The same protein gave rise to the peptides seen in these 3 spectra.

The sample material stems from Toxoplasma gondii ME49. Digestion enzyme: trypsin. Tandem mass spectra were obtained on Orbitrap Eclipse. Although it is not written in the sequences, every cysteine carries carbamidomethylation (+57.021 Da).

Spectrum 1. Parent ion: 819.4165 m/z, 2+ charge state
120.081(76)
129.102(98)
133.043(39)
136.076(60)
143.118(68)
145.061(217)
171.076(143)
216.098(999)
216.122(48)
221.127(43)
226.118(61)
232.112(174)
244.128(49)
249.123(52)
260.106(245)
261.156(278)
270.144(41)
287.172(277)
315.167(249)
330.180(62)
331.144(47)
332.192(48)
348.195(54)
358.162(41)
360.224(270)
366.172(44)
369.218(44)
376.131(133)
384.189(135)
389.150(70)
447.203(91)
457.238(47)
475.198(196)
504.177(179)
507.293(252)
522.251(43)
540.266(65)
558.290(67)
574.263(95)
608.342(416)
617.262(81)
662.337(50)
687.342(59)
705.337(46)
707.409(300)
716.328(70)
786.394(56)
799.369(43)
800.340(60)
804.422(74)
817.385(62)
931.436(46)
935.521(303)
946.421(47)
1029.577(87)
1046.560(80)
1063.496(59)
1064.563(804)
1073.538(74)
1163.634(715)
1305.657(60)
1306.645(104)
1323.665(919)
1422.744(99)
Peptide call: SGAVCVEDIVTFVNK
P(correct): 99%
Identified fragments: 216.098 is b3; 1323.665 is y11; 1064.563 is y9; 1163.634 is y10; 608.342 is y5; 935.521 is y8; 707.409 is y6; 261.156 is y2; 287.172 is a4; 360.224 is y3; 507.293 is y4; 315.167 is b4; 260.106 is internal VC; 145.061 is b2; 475.198 is b5; 504.177 is internal CVED; 232.112 is internal VC-CO; 1306.645 is y11-NH3; 129.102 is y1-H2O; 574.263 is b6; 447.203 is a5; 1046.560 is y9-H2O; 120.081 is immonium F; 389.150 is internal CVE; 330.180 is internal VTF-H2O; 1305.657 is y11-H2O; 348.195 is internal VTF; 249.123 is internal TF; 662.337 is y11^2; 244.128 is y2-NH3; 331.144 is internal AVC; 221.127 is internal TF-CO; 358.162 is internal EDI; 133.043 is immonium C(cam)

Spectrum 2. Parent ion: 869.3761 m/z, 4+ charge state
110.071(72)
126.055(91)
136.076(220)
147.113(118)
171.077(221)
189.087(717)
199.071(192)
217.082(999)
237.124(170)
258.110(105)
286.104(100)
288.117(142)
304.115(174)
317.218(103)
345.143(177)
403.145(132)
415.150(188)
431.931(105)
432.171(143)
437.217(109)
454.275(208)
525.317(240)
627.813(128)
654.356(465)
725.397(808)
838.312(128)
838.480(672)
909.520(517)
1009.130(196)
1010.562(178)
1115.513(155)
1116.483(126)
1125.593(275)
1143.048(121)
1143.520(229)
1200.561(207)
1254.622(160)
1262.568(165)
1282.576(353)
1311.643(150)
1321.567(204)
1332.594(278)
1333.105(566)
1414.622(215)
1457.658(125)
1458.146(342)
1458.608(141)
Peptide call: SESEQSYTYDAEREEEETGEDTALAEAHGLK
P(correct): 99%
Identified fragments: 217.082 is b2; 725.397 is y7; 189.087 is a2; 838.480 is y8; 1333.105 is y24^2+i; 909.520 is y9; 654.356 is y6; 1332.594 is y24^2; 1125.593 is y11; 525.317 is y5; 136.076 is immonium Y; 454.275 is y4; 1200.561 is y22^2; 199.071 is b2-H2O; 415.150 is b4-H2O; 1010.562 is y10; 345.143 is internal SEQ; 304.115 is b3; 1254.622 is y12; 1311.643 is y13; 432.171 is internal SEQS; 288.117 is internal ETG; 403.145 is internal TGED; 627.813 is y12^2; 1457.658 is y26^2; 1143.048 is y21^2; 147.113 is y1; 258.110 is internal EQ; 317.218 is y3; 286.104 is b3-H2O; 110.071 is immonium H

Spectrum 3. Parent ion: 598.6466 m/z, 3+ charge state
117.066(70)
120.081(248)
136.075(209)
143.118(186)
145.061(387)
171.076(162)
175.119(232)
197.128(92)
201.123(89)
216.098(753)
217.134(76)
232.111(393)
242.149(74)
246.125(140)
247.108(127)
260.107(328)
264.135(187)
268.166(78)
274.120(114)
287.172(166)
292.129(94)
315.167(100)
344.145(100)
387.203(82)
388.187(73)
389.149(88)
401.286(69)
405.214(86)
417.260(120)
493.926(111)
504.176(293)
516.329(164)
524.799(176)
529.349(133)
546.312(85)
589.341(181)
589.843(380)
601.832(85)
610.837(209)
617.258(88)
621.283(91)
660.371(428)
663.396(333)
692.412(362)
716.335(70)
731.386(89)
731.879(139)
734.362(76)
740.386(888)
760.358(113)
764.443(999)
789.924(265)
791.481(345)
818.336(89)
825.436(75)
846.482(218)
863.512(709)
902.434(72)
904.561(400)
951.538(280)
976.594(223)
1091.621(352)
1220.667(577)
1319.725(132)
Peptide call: SGAVCVEDIVTFVNKR
P(correct): 99%
Identified fragments: 764.443 is y6; 740.386 is y12^2; 216.098 is b3; 863.512 is y7; 1220.667 is y10; 660.371 is y11^2; 232.111 is internal VC-CO; 145.061 is b2; 1091.621 is y9; 663.396 is y5; 260.107 is internal VC; 504.176 is internal CVED; 789.924 is y13^2; 120.081 is immonium F; 175.119 is y1; 976.594 is y8; 846.482 is y7-NH3; 610.837 is y10^2; 287.172 is a4; 516.329 is y4; 731.879 is y12-NH3^2; 1319.725 is y11; 417.260 is y3; 315.167 is b4; 344.145 is internal VED; 818.336 is b8; 201.123 is internal VT; 731.386 is y12-H2O^2; 389.149 is internal CVE; 546.312 is y9^2; 601.832 is y10-H2O^2; 825.436 is y14^2; 117.066 is a2
Probable co-eluting peptide: QYIVYQLLR [z=2] - 292.129 is b2; 401.286 is y3; 405.214 is b3; 529.349 is y4; 692.412 is y5; 791.481 is y6; 904.561 is y7

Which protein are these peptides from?
Transmembrane protein (TGME49_246580, A0A125YJ87).

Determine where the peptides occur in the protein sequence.
SGAVCVEDIVTFVNK (58-72), SGAVCVEDIVTFVNKR (58-73), SESEQSYTYDAEREEEETGEDTALAEAHGLK (298-328).

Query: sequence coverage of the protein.
12%, that is 47 of 383 residues.